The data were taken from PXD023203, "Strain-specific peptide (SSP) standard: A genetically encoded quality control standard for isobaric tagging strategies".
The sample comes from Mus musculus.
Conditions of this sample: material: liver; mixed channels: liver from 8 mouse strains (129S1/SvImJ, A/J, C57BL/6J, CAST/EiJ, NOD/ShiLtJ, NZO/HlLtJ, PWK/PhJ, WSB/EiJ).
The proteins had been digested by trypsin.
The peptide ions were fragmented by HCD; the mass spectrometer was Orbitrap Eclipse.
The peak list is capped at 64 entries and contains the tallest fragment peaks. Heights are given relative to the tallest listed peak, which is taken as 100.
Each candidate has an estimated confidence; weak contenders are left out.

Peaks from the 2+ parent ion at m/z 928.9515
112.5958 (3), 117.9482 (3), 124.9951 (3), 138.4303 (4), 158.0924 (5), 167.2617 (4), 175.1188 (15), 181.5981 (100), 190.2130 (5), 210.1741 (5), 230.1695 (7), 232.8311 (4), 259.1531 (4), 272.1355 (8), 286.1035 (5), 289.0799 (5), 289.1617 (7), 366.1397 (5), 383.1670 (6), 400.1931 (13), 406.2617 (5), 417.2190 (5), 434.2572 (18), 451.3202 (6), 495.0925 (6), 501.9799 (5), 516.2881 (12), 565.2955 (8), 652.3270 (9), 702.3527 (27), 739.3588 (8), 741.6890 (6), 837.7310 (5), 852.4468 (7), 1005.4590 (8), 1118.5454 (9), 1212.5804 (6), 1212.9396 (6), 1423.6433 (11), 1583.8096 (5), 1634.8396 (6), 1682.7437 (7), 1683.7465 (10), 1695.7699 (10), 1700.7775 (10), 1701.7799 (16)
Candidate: (+304.21)-EMSSLSSEGEVQNR (secure)
PTMs: a TMTpro tag on the N-terminus; Monoisotopic mass: 1855.8906 Da; Matched intensity: 41%; Bond coverage: 11 of 13; Species: Mus musculus; Order taken from the database: S6-E8
Assigned peaks: 702.3527 [y6]; 434.2572 [b1]; 175.1188 [y1]; 400.1931 [y3-NH3]; 516.2881 [y4]; 1423.6433 [y13]; 652.3270 [b3]; 1118.5454 [y10]; 1005.4590 [y9]; 272.1355 [y2-NH3]; 739.3588 [b4]; 565.2955 [b2]; 289.1617 [y2]; 852.4468 [b5]; 1212.5804 [b9]; 406.2617 [a1]; 417.2190 [y3]; 158.0924 [y1-NH3]